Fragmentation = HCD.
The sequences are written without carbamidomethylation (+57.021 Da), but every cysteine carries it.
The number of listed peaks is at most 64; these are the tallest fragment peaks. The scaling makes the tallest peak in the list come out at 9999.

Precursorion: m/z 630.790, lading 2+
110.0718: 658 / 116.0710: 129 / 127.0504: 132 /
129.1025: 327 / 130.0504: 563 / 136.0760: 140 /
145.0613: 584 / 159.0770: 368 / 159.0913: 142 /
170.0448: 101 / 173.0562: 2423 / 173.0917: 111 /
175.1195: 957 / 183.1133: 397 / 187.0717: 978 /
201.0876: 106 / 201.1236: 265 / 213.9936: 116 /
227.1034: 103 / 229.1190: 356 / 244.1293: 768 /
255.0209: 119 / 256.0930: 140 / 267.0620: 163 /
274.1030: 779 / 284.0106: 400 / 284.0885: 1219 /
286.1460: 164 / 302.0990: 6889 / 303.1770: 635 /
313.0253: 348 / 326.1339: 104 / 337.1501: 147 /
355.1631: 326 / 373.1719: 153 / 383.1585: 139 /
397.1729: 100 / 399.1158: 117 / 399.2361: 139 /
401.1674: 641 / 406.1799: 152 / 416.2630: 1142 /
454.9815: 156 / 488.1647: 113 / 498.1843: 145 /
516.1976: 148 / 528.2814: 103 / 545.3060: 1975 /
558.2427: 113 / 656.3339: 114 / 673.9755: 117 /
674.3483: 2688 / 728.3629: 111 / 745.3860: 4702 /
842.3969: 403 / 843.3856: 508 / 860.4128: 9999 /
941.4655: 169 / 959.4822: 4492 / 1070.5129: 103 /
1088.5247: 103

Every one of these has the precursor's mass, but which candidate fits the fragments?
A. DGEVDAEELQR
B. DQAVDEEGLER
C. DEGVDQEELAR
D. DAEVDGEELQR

Answer: A, DGEVDAEELQR. The matched b and y ions number 13 for A, 1 for B, 7 for C and 6 for D.

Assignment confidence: almost certain, 99%
Annotation:
y1: 175.1195
y2: 303.1770
y3: 416.2630
y4: 545.3060
y5: 674.3483
y6: 745.3860
y7: 860.4128
y8: 959.4822
y9: 1088.5247
b2: 173.0562
b3: 302.0990
b4: 401.1674
b5: 516.1976
y3-NH3: 399.2361
y4-NH3: 528.2814
y5-H2O: 656.3339
y6-NH3: 728.3629
y7-H2O: 842.3969
y7-NH3: 843.3856
y8-H2O: 941.4655
y9-H2O: 1070.5129
b3-H2O: 284.0885
b4-H2O: 383.1585
b5-H2O: 498.1843
a2: 145.0613
a3: 274.1030
a4: 373.1719
int GE-CO: 159.0770
int AE-CO: 173.0917
int GE: 187.0717
int AE: 201.0876
int EV-CO: 201.1236
int EV: 229.1190